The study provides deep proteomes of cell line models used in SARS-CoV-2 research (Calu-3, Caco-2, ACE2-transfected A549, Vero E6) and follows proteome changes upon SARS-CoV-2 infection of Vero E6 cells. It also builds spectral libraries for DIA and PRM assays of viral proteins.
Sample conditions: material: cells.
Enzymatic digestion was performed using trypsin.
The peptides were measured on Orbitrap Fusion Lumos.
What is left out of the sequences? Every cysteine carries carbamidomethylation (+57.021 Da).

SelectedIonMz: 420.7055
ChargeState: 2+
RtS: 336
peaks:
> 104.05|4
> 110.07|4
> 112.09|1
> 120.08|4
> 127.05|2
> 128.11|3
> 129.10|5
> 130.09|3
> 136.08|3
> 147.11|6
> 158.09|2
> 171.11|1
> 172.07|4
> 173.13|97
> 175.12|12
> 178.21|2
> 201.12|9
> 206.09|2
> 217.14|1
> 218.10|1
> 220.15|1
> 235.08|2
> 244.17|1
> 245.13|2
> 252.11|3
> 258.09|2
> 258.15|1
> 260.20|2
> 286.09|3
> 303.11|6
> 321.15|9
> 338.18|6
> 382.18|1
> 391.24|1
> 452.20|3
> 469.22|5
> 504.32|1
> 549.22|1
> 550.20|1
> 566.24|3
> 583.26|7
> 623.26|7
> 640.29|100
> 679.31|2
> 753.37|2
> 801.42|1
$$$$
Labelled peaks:
175.12 y1
338.18 y2
469.22 y3
583.26 y4
640.29 y5
753.37 y6
201.12 b2
258.15 b3
158.09 y1-NH3
321.15 y2-NH3
452.20 y3-NH3
566.24 y4-NH3
623.26 y5-NH3
173.13 a2
171.11 internal LG
172.07 internal GN
303.11 internal GNM
104.05 M immonium
112.09 R-NH3 immonium
136.08 Y immonium
What it could be:
1) SLGNMYR - 0.99
Monoisotopic mass: 839.3960 Da
Intensity explained: 83%
Bonds covered: 6 of 6
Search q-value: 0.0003
Precursor neutral mass: 839.396 Da